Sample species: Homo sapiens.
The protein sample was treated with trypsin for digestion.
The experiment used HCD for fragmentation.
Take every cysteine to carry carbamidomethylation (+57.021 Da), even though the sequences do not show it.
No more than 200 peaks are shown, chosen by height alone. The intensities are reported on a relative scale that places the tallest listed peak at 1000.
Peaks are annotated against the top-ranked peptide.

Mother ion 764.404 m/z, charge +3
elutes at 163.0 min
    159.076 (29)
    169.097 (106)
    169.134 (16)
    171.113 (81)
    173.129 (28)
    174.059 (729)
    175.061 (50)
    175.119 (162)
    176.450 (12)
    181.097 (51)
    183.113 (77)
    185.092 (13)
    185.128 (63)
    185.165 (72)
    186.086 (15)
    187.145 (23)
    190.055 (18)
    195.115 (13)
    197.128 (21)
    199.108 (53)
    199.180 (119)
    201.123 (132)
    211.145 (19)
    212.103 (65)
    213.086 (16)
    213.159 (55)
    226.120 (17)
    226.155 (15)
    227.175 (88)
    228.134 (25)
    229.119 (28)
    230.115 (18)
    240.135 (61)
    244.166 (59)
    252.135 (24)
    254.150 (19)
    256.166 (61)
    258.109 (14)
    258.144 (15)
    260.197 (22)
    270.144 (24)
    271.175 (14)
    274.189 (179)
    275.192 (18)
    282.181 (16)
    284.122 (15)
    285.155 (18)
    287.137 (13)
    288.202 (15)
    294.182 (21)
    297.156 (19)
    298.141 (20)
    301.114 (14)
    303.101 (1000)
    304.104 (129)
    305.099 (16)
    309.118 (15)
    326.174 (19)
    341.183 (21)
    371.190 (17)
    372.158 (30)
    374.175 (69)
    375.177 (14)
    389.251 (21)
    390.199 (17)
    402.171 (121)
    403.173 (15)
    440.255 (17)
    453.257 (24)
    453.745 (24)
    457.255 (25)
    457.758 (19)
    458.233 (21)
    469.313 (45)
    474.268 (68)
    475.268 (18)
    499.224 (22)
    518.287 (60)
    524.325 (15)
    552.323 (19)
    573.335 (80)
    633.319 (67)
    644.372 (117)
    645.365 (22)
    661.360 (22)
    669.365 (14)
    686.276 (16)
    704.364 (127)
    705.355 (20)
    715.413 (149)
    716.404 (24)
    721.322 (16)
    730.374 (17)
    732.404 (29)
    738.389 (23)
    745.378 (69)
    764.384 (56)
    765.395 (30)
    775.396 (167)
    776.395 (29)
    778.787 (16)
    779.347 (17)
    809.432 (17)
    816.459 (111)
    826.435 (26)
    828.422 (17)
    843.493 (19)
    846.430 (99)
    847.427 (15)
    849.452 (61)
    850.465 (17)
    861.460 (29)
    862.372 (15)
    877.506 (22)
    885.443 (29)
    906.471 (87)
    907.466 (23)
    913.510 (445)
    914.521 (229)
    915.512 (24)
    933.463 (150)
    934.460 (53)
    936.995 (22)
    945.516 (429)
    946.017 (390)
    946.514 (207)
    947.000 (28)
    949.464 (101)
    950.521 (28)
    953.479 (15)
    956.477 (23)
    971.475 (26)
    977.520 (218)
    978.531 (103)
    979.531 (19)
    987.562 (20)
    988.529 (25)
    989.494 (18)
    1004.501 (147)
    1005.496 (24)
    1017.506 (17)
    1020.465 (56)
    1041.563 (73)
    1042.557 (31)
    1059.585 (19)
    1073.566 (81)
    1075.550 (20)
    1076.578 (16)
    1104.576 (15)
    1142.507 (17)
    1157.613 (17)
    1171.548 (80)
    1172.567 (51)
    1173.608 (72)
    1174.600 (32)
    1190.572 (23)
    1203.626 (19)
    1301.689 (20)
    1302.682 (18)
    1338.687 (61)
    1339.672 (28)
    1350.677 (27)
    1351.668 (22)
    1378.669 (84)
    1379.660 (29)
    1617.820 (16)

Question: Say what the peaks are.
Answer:
int PA: 169.097
int VP-CO: 169.134
int AV: 171.113
b1: 174.059
b1 M+1: 175.061
y1: 175.119
int PT-H2O: 181.097
int VP: 197.128
int PT: 199.108
int EV-CO: 201.123
int GAP: 226.120
int EV: 229.119
int PAA: 240.135
int APT-H2O: 252.135
int AEG: 258.109
int APT: 270.144
y2: 274.189
y2 M+1: 275.192
int PAAG: 297.156
int PAE: 298.141
b2: 303.101
b2 M+1: 304.104
int EVP: 326.174
int APTA: 341.183
int AVAE: 371.190
a3: 374.175
a3 M+1: 375.177
b3: 402.171
b3 M+1: 403.173
int PAAGR: 453.257
y9(2+): 457.255
y9(2+) M+1: 457.758
y4: 474.268
y4 M+1: 475.268
b4: 499.224
int PAAGRV: 552.323
y5: 573.335
y6: 644.372
y7: 715.413
y8: 816.459
y18(2+): 861.460
y9: 913.510
y9 M+1: 914.521
y20-NH3(2+): 936.995
y20(2+): 945.516
y20(2+) M+1: 946.017
y20(2+) M+2: 946.514
b9: 953.479
y11: 1041.563
y22(2+): 1059.585
y14: 1338.687
a14: 1350.677
a14 M+1: 1351.668
b14: 1378.669

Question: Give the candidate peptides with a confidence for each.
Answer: (+42.01)-MEVPAAGRVPAEGAPTAAVAEVR (confidence 0.99)

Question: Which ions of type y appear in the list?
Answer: y1, y2, y4, y5, y6, y7, y8, y9, y11, y14, y18, y20 and y22.

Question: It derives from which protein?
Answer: RNA polymerase II subunit A C-terminal domain phosphatase (CTDP1, Q9Y5B0), residues 1 to 23.